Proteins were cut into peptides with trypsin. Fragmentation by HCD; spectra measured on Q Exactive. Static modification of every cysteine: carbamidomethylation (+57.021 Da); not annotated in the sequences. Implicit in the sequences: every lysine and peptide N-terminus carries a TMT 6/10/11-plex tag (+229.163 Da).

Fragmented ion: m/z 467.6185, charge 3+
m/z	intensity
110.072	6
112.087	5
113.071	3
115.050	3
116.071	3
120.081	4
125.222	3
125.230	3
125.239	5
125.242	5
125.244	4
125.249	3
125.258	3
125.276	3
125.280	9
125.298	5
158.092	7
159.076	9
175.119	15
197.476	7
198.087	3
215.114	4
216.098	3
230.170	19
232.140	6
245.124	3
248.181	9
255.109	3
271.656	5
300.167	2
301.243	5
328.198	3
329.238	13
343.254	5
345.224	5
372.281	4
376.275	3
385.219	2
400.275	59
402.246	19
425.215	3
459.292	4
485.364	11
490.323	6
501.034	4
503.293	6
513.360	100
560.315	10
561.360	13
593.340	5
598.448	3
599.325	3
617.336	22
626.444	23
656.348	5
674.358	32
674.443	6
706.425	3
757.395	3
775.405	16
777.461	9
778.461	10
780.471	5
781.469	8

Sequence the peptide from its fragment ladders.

The precursor at m/z 467.6185, charge 3+, has a neutral mass of 1399.834 Da.

The y ions, taken from the C-terminus, build up from water plus a proton (19.018):
y1 175.119: +156.101 = R
y2 232.140: +57.021 = G
y3 345.224: +113.084 = L/I
y4 402.246: +57.022 = G
y5 503.293: +101.047 = T
y6 560.315: +57.022 = G
y7 617.336: +57.021 = G
y8 674.358: +57.022 = G
y9 775.405: +101.047 = T
Subtracting the last y ion from MH+: 625.44 = residues not identified by this step

b ladder from the N-terminus, baseline proton = 1.007:
b1 329.238: +328.231 = V with the terminal +229.16
b2 400.275: +71.037 = A
b3 513.360: +113.085 = L/I
b4 626.444: +113.084 = L/I

The assignment is VALITGGGTGLGR, and calculation gives its mass as 1399.835 Da. Caveat: nothing in these steps tells L from I.

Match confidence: 99%
Fragment matches: 112.087 = imm. R-NH3 | 115.050 = int(GG) | 158.092 = y1-NH3 | 159.076 = int(TG) | 175.119 = y1 | 198.087 = int(TGG-H2O) | 215.114 = y2-NH3 | 216.098 = int(TGG) | 230.170 = intact tag | 232.140 = y2 | 271.656 = y6-H2O++ | 300.167 = y7-H2O++ | 301.243 = a1 | 328.198 = y3-NH3 | 329.238 = b1 | 345.224 = y3 | 372.281 = a2 | 385.219 = y4-NH3 | 400.275 = b2 | 402.246 = y4 | 485.364 = a3 | 503.293 = y5 | 513.360 = b3 | 560.315 = y6 | 598.448 = a4 | 599.325 = y7-H2O | 617.336 = y7 | 626.444 = b4 | 656.348 = y8-H2O | 674.358 = y8 | 757.395 = y9-H2O | 775.405 = y9